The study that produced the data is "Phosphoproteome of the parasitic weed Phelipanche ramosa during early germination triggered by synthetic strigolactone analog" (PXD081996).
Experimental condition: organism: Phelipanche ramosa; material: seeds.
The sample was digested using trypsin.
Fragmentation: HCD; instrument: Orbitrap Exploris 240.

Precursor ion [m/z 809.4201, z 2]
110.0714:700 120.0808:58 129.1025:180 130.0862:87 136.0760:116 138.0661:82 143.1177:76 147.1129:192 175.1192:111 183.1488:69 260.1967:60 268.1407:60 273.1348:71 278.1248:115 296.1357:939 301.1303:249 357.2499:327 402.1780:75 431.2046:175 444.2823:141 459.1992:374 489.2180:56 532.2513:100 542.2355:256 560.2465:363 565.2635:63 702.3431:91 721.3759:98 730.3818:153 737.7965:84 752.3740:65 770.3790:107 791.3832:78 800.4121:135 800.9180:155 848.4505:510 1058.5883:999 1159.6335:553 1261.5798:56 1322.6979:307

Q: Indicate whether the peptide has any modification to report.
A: No, none to report.

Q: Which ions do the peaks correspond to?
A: [(147.11, "y1"), (260.20, "y2"), (357.25, "y3"), (444.28, "y4"), (848.45, "y8"), (1058.59, "y10"), (1159.63, "y11"), (1322.70, "y12"), (730.38, "y13++"), (296.14, "b3"), (459.20, "b4"), (560.25, "b5"), (770.38, "b7"), (1261.58, "b12"), (129.10, "y1-H2O"), (130.09, "y1-NH3"), (721.38, "y13-H2O++"), (278.12, "b3-H2O"), (542.24, "b5-H2O"), (752.37, "b7-H2O"), (268.14, "a3"), (431.20, "a4"), (532.25, "a5"), (800.41, "precursor-H2O++"), (273.13, "int. HY-CO"), (301.13, "int. HY"), (402.18, "int. HYT"), (110.07, "H immonium"), (136.08, "Y immonium"), (800.92, "precursor-H2O++ 13C")]

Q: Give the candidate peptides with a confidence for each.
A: TGHYTPLPSGYSPLK
Confidence: confident

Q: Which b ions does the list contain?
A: b3, b4, b5, b7 and b12.

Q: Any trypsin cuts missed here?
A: None.